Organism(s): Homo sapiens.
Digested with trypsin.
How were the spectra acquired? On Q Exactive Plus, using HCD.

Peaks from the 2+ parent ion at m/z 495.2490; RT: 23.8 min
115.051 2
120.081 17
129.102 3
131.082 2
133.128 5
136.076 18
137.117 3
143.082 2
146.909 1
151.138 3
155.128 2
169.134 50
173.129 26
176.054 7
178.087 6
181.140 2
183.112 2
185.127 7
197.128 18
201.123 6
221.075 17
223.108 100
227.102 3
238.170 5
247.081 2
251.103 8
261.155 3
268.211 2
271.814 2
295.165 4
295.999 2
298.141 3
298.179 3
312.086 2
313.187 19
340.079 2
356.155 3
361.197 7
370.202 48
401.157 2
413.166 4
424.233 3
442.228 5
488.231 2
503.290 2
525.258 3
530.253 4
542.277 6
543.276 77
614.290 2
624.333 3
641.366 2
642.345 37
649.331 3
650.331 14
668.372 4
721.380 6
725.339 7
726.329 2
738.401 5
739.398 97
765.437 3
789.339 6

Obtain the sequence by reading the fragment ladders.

Precursor at m/z 495.2490 and 2+, hence neutral mass 988.483 Da.

y ions: C-terminus first, starting mass water plus a proton (19.018):
y1 185.127: +166.109 = R(+10.01)
y2 313.187: +128.060 = Q
y3 442.228: +129.041 = E
y4 543.276: +101.048 = T
y5 642.345: +99.069 = V
y6 739.398: +97.053 = P
Difference between MH+ and the last y ion: 250.09 = a mass that would fit C + F, or S + Y

Together the steps give [250.09]PVTEQR(+10), with each open stretch written as its mass.

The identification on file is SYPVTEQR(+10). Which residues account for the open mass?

250.09 = SY (calculated 250.095)
Calculated mass 988.485 Da; observed 988.483 Da.

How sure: near certain, 99%
What each peak is: 185.127: y(1); 313.187: y(2); 442.228: y(3); 543.276: y(4); 642.345: y(5); 739.398: y(6); 370.202: y(6)(2+); 251.103: b(2); 624.333: y(5)-H2O; 361.197: y(6)-H2O(2+); 223.108: a(2); 169.134: int(PV-CO); 173.129: int(VT-CO); 183.112: int(VT-H2O); 197.128: int(PV); 201.123: int(VT); 136.076: Y immonium